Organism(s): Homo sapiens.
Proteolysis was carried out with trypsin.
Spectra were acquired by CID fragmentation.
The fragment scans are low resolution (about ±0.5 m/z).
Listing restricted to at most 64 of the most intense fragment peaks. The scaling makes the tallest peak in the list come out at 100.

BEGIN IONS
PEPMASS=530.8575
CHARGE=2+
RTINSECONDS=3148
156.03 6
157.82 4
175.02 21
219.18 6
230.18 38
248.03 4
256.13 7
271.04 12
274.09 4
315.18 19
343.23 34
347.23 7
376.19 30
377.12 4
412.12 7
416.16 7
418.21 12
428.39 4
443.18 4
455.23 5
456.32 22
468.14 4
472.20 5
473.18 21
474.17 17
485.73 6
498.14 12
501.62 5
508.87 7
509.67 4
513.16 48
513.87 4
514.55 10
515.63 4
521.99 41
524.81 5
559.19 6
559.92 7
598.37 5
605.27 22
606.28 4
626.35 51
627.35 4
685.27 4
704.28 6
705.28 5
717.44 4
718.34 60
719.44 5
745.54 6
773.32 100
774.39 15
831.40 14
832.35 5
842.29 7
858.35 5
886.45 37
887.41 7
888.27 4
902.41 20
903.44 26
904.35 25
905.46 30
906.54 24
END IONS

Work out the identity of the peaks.
ion	m/z
y1+	175.02
y2-NH3+	271.04
a1+	315.18
b1+	343.23
y3-NH3+	418.21
a2+	428.39
b2+	456.32
b3+	513.16
p-H2O++	521.99
a4+	598.37
y5+	605.27
y5+ 13C	606.28
b4+	626.35
b4+ 13C	627.35
y6+	718.34
y6+ 13C	719.44
b5+	773.32
b5+ 13C	774.39
b6+	886.45
b6+ 13C	887.41

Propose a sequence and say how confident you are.
[TMT6plex]-ILGLFIR
Estimated confidence: 0.98

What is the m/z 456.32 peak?
The peak at m/z 456.32 belongs to b2+, i.e. the first 2 residues (IL), charge 1+.

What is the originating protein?
Partitioning defective 3 homolog B (PARD3B, Q8TEW8), residues 228 to 234.